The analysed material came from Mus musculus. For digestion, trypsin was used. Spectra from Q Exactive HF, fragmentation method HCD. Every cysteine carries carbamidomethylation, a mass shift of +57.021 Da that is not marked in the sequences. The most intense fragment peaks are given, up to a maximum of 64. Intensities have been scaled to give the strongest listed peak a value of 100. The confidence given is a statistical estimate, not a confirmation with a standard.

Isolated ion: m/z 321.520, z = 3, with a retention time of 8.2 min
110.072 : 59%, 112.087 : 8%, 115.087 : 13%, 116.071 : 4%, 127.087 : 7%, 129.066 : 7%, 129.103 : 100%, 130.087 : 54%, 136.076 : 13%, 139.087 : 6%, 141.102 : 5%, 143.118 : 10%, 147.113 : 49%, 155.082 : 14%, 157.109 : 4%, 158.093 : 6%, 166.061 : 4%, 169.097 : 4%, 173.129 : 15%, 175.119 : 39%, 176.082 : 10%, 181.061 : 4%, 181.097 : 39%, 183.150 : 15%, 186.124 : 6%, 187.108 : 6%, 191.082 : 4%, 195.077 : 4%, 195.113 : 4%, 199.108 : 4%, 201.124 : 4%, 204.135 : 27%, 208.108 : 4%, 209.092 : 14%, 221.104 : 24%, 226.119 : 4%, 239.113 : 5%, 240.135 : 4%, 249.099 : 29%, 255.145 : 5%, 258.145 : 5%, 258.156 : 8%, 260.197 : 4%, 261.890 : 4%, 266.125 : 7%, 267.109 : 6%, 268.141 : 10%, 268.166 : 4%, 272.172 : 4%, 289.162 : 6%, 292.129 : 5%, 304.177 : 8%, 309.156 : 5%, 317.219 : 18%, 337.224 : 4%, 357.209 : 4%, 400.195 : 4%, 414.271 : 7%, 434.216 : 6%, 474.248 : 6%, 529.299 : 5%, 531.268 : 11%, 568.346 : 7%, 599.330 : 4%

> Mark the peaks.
[(147.113, "y1"), (204.135, "y2"), (317.219, "y3"), (414.271, "y4"), (568.346, "y6"), (267.109, "b2"), (129.103, "y1-H2O"), (130.087, "y1-NH3"), (186.124, "y2-H2O"), (187.108, "y2-NH3"), (249.099, "b2-H2O"), (474.248, "b4-H2O"), (531.268, "b5-H2O"), (239.113, "a2"), (268.166, "int. GPI"), (110.072, "immonium H")]

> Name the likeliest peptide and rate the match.
EHKPGPIGK
Posterior probability: 99%

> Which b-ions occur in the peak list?
b2.

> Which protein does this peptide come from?
Protein PRRC2C (Prrc2c, Q3TLH4), residues 2063 to 2071.